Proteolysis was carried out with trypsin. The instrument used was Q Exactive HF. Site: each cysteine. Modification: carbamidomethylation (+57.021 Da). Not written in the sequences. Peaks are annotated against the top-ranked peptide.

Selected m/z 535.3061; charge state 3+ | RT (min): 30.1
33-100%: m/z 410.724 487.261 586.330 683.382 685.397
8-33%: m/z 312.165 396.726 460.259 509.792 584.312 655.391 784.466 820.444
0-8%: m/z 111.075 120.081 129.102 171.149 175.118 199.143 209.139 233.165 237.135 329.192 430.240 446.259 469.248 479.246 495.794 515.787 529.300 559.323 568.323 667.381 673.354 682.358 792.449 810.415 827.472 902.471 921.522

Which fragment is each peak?
internal VV-CO 171.149 | y1 175.118 | internal VV 199.143 | internal VH-CO 209.139 | internal VH 237.135 | y3-NH3 312.165 | y3 329.192 | b7++ 410.724 | y4 430.240 | b8++ 460.259 | y5-H2O 469.248 | y5 487.261 | b9++ 509.792 | precursor-H2O+++ 529.300 | b10++ 559.323 | y6-H2O 568.323 | b5 584.312 | y6 586.330 | a6 655.391 | y7-H2O 667.381 | b6 683.382 | y7 685.397 | y8 784.466 | a7 792.449 | b7 820.444 | y9 921.522

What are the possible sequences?
RLEQGVHVVVGTPGR - 0.99

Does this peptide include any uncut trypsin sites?
Uncut after R1; total 1.

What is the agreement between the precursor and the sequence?
The error is +0.7 ppm relative to the theoretical m/z of 535.3058.